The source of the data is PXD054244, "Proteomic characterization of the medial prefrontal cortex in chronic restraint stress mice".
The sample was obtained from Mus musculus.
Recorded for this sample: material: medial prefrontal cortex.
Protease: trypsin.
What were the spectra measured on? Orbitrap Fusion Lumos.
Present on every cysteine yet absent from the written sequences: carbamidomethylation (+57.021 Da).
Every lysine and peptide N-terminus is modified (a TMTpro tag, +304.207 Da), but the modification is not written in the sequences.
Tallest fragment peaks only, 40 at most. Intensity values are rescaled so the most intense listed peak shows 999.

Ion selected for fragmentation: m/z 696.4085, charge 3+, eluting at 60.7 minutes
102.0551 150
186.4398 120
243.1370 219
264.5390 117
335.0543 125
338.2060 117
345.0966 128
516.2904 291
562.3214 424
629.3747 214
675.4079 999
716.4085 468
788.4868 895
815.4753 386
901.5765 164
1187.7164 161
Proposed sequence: EQLLLEELVSLVNQR
Confidence: secure, 99%
PTMs: only the fixed ones
Formula: C86[13C]7H160N22[15N]2O29
Calculated monoisotopic mass: 2086.1959 Da
Precursor error: +3.7 ppm
Bonds covered: 8 of 14
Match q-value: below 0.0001
Residues the ladder does not order: E1-Q2, E6-L8, V12-R15
Ion assignments:
102.0551 150 immonium E
186.4398 120 ?
243.1370 219 int. LE
264.5390 117 ?
335.0543 125 ?
338.2060 117 ?
345.0966 128 ?
516.2904 291 y4
562.3214 424 b2
629.3747 214 y5
675.4079 999 b3
716.4085 468 y6
788.4868 895 b4
815.4753 386 y7
901.5765 164 b5
1187.7164 161 ?